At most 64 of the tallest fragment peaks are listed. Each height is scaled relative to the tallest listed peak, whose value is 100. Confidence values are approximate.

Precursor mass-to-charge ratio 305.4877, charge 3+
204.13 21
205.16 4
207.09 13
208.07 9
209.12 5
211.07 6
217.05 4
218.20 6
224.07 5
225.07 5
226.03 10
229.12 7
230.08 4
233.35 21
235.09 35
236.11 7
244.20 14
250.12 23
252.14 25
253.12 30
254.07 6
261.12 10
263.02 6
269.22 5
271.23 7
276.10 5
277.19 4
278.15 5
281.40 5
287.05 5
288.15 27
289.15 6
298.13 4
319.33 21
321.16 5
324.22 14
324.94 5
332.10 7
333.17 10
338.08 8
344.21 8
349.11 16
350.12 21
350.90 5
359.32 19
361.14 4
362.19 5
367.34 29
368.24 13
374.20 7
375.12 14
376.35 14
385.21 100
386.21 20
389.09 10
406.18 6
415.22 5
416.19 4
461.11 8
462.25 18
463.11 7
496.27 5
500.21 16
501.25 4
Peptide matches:
1. YNHDPLR (98%)
Mods: none | Theoretical neutral mass: 913.4406 Da | Precursor error: +0.7 ppm | Bonds covered: 5 of 6 | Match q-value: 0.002 | Protein match: SsrA-binding protein (smpB, O32230) | Location: 74-80 | Observed mass: 913.441 Da | Order taken from the database: L6-R7
Assigned peaks: {"y2 +LR": 288.15, "y3 +P": 385.21, "y4 +D": 500.21, "y5^2 +H": 319.33, "y6^2 +N": 376.35, "b2 +YN": 278.15, "b3 +H": 415.22, "a2": 250.12, "y3 isotope": 386.21, "y4 isotope": 501.25}

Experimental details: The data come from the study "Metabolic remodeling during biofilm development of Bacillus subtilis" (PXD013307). The specimen is from Bacillus subtilis subsp. subtilis NCIB 3610 = ATCC 6051 = DSM 10. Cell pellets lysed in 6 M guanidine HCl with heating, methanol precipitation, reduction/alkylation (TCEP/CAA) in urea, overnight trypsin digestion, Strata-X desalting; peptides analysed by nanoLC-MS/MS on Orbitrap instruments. The sample: strain: NCIB 3610; material: pellicle biofilm cells; time: 32 h. Peptides were produced with trypsin as the protease. Fragmentation was done with HCD. Fragments were measured at unit resolution, so match them within 0.5 m/z.